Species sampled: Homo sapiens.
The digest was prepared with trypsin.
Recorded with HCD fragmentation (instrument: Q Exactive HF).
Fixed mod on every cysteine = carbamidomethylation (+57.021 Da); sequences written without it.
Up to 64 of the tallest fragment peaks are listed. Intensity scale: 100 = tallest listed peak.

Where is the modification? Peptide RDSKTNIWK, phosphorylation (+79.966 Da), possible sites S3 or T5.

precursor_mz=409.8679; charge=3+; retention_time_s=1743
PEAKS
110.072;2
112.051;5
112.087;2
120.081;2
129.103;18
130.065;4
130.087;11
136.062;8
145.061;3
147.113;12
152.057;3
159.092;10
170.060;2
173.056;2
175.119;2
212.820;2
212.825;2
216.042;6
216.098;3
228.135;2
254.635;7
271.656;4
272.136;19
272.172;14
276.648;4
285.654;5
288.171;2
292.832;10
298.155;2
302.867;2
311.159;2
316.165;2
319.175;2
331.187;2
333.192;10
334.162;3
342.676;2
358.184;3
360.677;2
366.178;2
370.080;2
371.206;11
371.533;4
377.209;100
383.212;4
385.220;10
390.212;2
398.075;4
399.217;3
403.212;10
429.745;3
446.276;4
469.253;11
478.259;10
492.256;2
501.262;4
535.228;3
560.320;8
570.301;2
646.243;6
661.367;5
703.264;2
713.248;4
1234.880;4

The position is S3, as in RDS[+79.9663]KTNIWK. With the modification on S3 there is a fit to y5++ at 331.187 and y5 at 661.367; with it on T5 there is not.

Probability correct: 0.99
Ions assigned: 147.113 y1 | 333.192 y2 | 446.276 y3 | 560.320 y4 | 661.367 y5 | 331.187 y5++ | 272.136 b2 | 129.103 y1-H2O | 130.087 y1-NH3 | 316.165 y2-NH3 | 429.745 y7-H3PO4++ | 469.253 b4-H3PO4 | 570.301 b5-H3PO4 | 285.654 b5-H3PO4++ | 342.676 b6-H3PO4++ | 399.217 b7-H3PO4++ | 492.256 b8-H3PO4++ | 377.209 p-H3PO4+++ | 216.098 TN internal | 228.135 NI internal | 112.087 immonium R-NH3 | 159.092 immonium W